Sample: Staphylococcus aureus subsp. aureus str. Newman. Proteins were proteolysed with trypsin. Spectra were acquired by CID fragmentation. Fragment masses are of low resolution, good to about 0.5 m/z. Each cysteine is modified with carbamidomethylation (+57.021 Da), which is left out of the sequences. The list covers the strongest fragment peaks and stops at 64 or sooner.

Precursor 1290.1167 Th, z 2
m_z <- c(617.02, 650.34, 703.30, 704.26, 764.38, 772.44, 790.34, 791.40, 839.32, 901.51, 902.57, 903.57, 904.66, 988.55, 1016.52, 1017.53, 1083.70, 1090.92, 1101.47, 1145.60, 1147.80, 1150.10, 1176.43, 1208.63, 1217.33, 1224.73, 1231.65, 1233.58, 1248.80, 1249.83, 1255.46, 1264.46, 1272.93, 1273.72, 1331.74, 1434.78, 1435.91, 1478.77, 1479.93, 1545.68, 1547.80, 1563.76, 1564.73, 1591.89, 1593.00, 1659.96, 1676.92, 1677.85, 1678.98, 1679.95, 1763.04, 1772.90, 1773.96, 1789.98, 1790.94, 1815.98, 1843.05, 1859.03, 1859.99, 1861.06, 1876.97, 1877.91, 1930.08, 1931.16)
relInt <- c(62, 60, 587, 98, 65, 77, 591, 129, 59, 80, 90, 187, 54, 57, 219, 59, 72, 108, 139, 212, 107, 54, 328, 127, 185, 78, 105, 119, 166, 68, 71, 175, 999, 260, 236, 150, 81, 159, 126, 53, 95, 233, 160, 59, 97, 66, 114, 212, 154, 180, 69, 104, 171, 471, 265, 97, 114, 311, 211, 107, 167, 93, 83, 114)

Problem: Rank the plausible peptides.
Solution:
1) NNGGGHLNHSLFWELLSPNSEEK - 99%

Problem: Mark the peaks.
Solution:
650.34: b7
703.30: y6
704.26: y6 iso1
764.38: b8
772.44: y7-H2O
790.34: y7
791.40: y7 iso1
901.51: b9
903.57: y8
904.66: y8 iso1
988.55: b10
1016.52: y9
1017.53: y9 iso1
1083.70: b11-H2O
1090.92: y18 2+
1101.47: b11
1145.60: y10
1147.80: y20 2+
1176.43: y21 2+
1217.33: b22 2+
1231.65: b12-NH3
1248.80: b12
1249.83: b12 iso1
1331.74: y11
1434.78: b13
1435.91: b13 iso1
1478.77: y12
1479.93: y12 iso1
1545.68: b14-H2O
1563.76: b14
1564.73: b14 iso1
1591.89: y13
1659.96: b15-NH3
1676.92: b15
1772.90: b16-NH3
1789.98: b16
1790.94: b16 iso1
1815.98: y15
1859.03: b17-H2O
1876.97: b17
1877.91: b17 iso1
1930.08: y16
1931.16: y16 iso1

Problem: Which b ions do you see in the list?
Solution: b7, b8, b9, b10, b11, b12, b13, b14, b15, b16, b17 and b22.

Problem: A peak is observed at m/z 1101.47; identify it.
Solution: The signal at m/z 1101.47 corresponds to b11, namely the first 11 residues (NNGGGHLNHSL), charge 1+.